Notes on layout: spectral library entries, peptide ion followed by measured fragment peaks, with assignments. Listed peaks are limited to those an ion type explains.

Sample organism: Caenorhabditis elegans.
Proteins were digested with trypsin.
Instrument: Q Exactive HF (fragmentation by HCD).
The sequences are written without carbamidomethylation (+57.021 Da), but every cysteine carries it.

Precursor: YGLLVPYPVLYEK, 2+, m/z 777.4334
[136.076,0.07] = Imm-Y
[213.160,0.08] = internal LV
[221.093,0.25] = b2
[284.198,0.27] = internal GLL
[310.214,0.10] = internal LVP
[334.177,0.61] = b3
[358.176,0.07] = internal PYP
[419.266,0.12] = a4
[447.262,0.12] = b4
[570.331,0.10] = internal PYPVL
[733.390,0.06] = internal PYPVLY
[748.424,0.37] = y6
[911.499,0.07] = y7
[1008.540,1.00] = y8
[1107.620,0.10] = y9
How sure: firm